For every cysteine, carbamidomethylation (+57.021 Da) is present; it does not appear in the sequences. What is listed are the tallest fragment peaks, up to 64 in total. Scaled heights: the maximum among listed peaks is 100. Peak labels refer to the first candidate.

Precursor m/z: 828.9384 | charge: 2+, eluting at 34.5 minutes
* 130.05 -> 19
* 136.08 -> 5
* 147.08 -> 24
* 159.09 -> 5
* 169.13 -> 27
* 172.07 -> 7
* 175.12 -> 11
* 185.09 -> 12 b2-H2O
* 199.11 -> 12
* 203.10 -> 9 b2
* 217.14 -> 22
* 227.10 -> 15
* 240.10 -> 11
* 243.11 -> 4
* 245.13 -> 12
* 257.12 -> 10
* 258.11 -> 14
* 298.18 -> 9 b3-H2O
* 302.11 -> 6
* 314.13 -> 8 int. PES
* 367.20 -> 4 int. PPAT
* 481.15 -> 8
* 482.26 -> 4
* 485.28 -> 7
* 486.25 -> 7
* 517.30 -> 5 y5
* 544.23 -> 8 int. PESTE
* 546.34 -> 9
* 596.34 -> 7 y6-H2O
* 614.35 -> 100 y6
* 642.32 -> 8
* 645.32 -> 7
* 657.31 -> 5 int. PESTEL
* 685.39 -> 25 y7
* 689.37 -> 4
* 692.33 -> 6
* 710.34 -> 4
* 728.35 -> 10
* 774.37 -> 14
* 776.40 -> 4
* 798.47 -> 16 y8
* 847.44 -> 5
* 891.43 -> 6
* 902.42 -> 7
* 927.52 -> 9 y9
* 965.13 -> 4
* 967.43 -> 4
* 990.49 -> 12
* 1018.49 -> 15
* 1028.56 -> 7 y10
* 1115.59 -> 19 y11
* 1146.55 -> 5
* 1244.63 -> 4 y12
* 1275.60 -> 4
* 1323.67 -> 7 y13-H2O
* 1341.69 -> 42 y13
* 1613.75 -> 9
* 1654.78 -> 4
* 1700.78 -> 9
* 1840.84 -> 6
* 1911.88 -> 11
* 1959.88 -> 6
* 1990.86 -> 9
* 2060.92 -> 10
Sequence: TTIPESTELAPPATTK
Match confidence: 0.99
Other contenders: nothing close
Mods: none | Molecular formula: C72H121N17O27 | Calculated mass: 1655.8618 Da | Matched intensity: 41% | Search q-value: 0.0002 | Protein: Plastid ribosomal protein L19 (LOC112276428, A0A2K1IGI8) | Location: 96-111 | Residues whose order the peaks leave open: P12-K16

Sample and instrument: Proteins were proteolysed with trypsin. MS/MS acquired on Q Exactive.